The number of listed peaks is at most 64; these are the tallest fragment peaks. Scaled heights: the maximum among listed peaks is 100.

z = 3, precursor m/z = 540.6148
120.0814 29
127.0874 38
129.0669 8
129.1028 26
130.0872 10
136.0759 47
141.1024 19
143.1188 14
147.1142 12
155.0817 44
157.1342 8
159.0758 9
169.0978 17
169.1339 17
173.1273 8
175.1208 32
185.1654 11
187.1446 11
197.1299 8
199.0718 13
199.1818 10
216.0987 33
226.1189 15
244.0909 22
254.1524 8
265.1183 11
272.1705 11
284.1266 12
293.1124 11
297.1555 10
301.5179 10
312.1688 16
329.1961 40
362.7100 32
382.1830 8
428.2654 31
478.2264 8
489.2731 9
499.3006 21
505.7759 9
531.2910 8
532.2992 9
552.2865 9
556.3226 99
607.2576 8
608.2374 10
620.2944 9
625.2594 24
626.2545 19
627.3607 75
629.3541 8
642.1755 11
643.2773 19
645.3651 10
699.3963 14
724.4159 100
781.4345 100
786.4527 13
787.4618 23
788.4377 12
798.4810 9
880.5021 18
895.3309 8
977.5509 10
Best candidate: (+57.02)-GETGPSGPVGPAGAVGPR [60%]; else GE(+57.02)TGPSGPVGPAGAVGPR [10%]; else something else [30%]
Ion assignments (best match):
- 175.1208: y1+ +R
- 272.1705: y2+ +P
- 329.1961: y3+ +G
- 428.2654: y4+ +V
- 499.3006: y5+ +A
- 556.3226: y6+ +G
- 627.3607: y7+ +A
- 724.4159: y8+ +P
- 362.7100: y8++
- 781.4345: y9+ +G
- 880.5021: y10+ +V
- 977.5509: y11+ +P
- 489.2731: y11++
- 244.0909: b2+ +(+57.02)-GE
- 643.2773: b7+
- 312.1688: y3-NH3+
- 625.2594: b7-H2O+
- 216.0987: a2+
- 127.0874: internal GP-CO
- 129.0669: internal AG
- 141.1024: internal PA-CO
- 155.0817: internal GP
- 159.0758: internal TG
- 169.0978: internal PA
- 169.1339: internal PV-CO
- 197.1299: internal PV
- 226.1189: internal GPA
- 254.1524: internal GPV
- 297.1555: internal PAGA

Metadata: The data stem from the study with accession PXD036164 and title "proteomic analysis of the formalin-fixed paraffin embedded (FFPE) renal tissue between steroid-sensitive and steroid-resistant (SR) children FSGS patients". organism=Homo sapiens. Recorded for this sample: material: kidney biopsy, formalin-fixed paraffin-embedded; clinical group: focal segmental glomerulosclerosis (children). Digestion: trypsin. Tandem mass spectra were obtained on Q Exactive HF by means of HCD fragmentation.